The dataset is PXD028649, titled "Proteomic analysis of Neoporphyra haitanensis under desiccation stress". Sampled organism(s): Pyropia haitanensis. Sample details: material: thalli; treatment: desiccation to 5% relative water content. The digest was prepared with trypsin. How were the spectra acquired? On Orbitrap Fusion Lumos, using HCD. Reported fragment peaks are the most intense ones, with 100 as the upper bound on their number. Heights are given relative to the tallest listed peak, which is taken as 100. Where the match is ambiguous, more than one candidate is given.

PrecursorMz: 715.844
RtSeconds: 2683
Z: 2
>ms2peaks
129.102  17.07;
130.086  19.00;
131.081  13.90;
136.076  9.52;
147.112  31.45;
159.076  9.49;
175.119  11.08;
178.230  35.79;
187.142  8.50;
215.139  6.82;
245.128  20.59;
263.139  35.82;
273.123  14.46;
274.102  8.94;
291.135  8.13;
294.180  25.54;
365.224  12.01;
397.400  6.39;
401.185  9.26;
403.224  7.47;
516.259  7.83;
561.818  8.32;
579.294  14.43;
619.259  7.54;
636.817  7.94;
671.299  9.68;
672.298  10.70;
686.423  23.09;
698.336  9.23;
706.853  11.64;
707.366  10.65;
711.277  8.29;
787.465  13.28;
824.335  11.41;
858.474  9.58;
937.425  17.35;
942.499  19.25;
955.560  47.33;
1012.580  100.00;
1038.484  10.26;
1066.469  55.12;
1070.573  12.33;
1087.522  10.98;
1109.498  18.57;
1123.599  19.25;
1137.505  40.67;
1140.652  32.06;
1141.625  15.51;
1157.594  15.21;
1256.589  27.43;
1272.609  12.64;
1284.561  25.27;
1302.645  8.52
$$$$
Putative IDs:
  SADSQAEILEAFK plus a sodium ion in place of a proton (+21.982 Da), site not determined [90%]
Observed mass: 1429.673 Da
Annotated peaks: y1 (147.11), y2 (294.18), y3 (365.22), y8 (942.50), y10 (1157.59), y10(2+) (579.29), y11 (1272.61), y11(2+) (636.82), b2 (159.08), b3 (274.10), b8 (824.34), b9 (937.43), b10 (1066.47), b11 (1137.51), b12 (1284.56), y1-H2O (129.10), y1-NH3 (130.09), a2 (131.08)